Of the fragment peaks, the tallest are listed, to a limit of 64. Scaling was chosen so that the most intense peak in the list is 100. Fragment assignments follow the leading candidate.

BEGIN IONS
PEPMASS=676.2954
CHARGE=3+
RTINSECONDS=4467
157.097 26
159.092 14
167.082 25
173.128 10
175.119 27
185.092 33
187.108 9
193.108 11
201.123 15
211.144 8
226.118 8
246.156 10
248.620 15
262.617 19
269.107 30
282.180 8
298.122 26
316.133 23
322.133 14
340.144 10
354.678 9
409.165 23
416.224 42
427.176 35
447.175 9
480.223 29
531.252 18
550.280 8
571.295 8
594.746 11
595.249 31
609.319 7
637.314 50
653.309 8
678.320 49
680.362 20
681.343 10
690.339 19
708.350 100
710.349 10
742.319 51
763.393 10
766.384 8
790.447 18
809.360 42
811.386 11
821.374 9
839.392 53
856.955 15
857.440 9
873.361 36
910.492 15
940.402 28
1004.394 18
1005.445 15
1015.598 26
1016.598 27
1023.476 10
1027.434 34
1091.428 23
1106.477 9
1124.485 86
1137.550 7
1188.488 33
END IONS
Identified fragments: 175.119 y1+; 246.156 y2+; 480.223 y4+; 595.249 y5+; 742.319 y6+; 873.361 y7+; 1004.394 y8+; 1091.428 y9+; 1188.488 y10+; 594.746 y10++; 269.107 b2+; 340.144 b3+; 427.176 b4+; 262.617 b5++; 637.314 b6+; 708.350 b7+; 354.678 b7++; 839.392 b8+; 1023.476 b10+; 416.224 y4-CH4SO+; 531.252 y5-CH4SO+; 678.320 y6-CH4SO+; 809.360 y7-CH4SO+; 940.402 y8-CH4SO+; 1027.434 y9-CH4SO+; 1124.485 y10-CH4SO+; 322.133 b3-H2O+; 409.165 b4-H2O+; 690.339 b7-H2O+; 821.374 b8-H2O+; 609.319 a6+; 157.097 internal SP-CO; 167.082 internal SP-H2O; 185.092 internal SP; 211.144 internal PL; 282.180 internal PLA; 298.122 internal MPS-H2O; 316.133 internal MPS; 447.175 internal MPSM
Proposed sequence: HMASPLAMPSMMFDSM(+15.99)AR
Match probability: 99%
Share of listed intensity explained: 78%
Protein: Uncharacterized protein (DPMN_117771, A0A9D4JPL9)
Position in protein: 630-647
Species: Dreissena polymorpha

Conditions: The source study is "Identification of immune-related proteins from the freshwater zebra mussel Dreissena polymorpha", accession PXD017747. Source species: Dreissena polymorpha. The peptides come from proteins digested with trypsin. Note that the instrument was Q Exactive HF.